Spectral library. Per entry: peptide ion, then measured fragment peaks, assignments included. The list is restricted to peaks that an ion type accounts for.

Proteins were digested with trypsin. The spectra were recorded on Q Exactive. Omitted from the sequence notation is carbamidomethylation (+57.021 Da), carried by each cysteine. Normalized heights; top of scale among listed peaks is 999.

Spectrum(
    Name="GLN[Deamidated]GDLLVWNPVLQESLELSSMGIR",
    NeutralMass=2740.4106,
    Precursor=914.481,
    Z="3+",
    data=[(101.071, 110, "imm Q"), (143.118, 302, "a2"), (169.134, 331, "int PV-CO"), (171.113, 101, "b2"), (173.128, 132, "int SL-CO"), (175.120, 427, "y1"), (197.129, 236, "int PV"), (199.181, 139, "int LL-CO"), (201.123, 107, "int SL"), (215.140, 83, "int LE-CO"), (225.124, 73, "int LE-H2O"), (227.176, 59, "int LL"), (229.118, 45, "int LN[Deamidated]"), (242.150, 192, "int LQ"), (243.134, 166, "int LE"), (258.109, 141, "int QE"), (271.178, 45, "y2-NH3"), (288.083, 169, "int N[Deamidated]GD"), (288.203, 53, "y2"), (301.130, 153, "int WN"), (310.214, 105, "int PVL"), (311.170, 197, "int NPV"), (328.197, 60, "y3-NH3"), (330.166, 57, "int ESL"), (345.226, 290, "y3"), (371.194, 57, "int LQE"), (401.167, 93, "int LN[Deamidated]GD"), (438.273, 64, "int PVLQ"), (476.266, 102, "y4"), (553.260, 46, "b6-H2O"), (563.298, 413, "y5"), (567.316, 85, "int PVLQE"), (571.275, 58, "b6"), (650.331, 855, "y6"), (666.344, 53, "b7-H2O"), (684.361, 100, "b7"), (763.412, 662, "y7"), (783.428, 154, "b8"), (892.456, 999, "y8"), (1005.540, 398, "y9"), (1066.526, 71, "b10-NH3"), (1083.544, 268, "b10"), (1092.570, 649, "y10"), (1203.599, 65, "y11-H2O"), (1221.606, 468, "y11"), (1332.636, 169, "y12-NH3"), (1349.677, 263, "y12"), (1462.768, 274, "y13")]
)
Match probability: 95%

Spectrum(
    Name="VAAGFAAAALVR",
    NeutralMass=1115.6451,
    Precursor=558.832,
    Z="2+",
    data=[(112.087, 34, "imm R-NH3"), (115.087, 66, "int AA-CO"), (120.081, 835, "imm F"), (143.082, 93, "int AA"), (143.118, 545, "a2"), (158.093, 53, "y1-NH3"), (171.113, 752, "b2"), (175.119, 443, "y1"), (177.102, 69, "int GF-CO"), (200.103, 52, "int AAG"), (205.098, 57, "int GF"), (214.119, 205, "int AAA"), (257.159, 56, "y2-NH3"), (276.135, 179, "int AGF"), (299.173, 54, "b4"), (327.202, 63, "int AAAL"), (347.172, 145, "int AAGF"), (458.310, 84, "y4"), (529.344, 304, "y5"), (600.386, 621, "y6"), (671.419, 999, "y7"), (818.491, 247, "y8"), (875.506, 505, "y9"), (946.552, 565, "y10"), (1017.573, 121, "y11")]
)
Match probability: 99%